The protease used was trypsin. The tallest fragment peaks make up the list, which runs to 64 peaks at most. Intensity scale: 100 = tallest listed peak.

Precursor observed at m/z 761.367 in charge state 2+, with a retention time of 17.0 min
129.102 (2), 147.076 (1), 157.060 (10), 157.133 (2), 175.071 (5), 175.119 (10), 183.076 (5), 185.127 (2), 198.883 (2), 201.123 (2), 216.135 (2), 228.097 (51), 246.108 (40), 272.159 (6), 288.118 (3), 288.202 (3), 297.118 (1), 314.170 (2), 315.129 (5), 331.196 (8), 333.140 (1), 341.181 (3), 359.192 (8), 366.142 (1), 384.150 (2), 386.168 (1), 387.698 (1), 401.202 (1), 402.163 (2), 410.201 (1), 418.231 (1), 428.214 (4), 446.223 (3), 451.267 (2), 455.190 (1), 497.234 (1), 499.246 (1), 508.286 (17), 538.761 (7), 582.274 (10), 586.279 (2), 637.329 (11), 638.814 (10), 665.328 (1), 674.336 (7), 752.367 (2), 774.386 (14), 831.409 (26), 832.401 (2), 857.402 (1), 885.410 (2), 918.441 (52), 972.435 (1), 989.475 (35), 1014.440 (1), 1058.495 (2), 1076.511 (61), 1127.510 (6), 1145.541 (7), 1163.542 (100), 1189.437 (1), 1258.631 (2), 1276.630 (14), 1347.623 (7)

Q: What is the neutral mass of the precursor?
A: The value is 1520.719 Da, the product of (m/z − 1.00728) and 2.

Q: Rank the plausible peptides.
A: SSALSSASGHEGYIR [0.99]

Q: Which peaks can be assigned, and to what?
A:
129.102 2 ?
147.076 1 a2
157.060 10 b2-18
157.133 2 int(AL-28)
175.071 5 b2
175.119 10 y1
183.076 5 ?
185.127 2 int(AL)
198.883 2 ?
201.123 2 int(LS)
216.135 2 ?
228.097 51 b3-18
246.108 40 b3
272.159 6 int(SAL)
288.118 3 ?
288.202 3 y2
297.118 1 ?
314.170 2 ?
315.129 5 ?
331.196 8 a4
333.140 1 int(SSAS)
341.181 3 b4-18
359.192 8 b4
366.142 1 ?
384.150 2 ?
386.168 1 ?
387.698 1 ?
401.202 1 ?
402.163 2 ?
410.201 1 ?
418.231 1 a5
428.214 4 b5-18
446.223 3 b5
451.267 2 y3
455.190 1 ?
497.234 1 ?
499.246 1 ?
508.286 17 y4
538.761 7 y10^2+
582.274 10 y11^2+
586.279 2 b7-18
637.329 11 y5
638.814 10 y12^2+
665.328 1 y13-18^2+
674.336 7 y13^2+
752.367 2 prec-18^2+
774.386 14 y6
831.409 26 y7
832.401 2 ?
857.402 1 ?
885.410 2 b10
918.441 52 y8
972.435 1 ?
989.475 35 y9
1014.440 1 b11
1058.495 2 y10-18
1076.511 61 y10
1127.510 6 ?
1145.541 7 y11-18
1163.542 100 y11
1189.437 1 ?
1258.631 2 ?
1276.630 14 y12
1347.623 7 b14

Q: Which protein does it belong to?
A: non-reducing end alpha-L-arabinofuranosidase (SMACR_08931, A0A8S8ZM34), residues 350 to 364.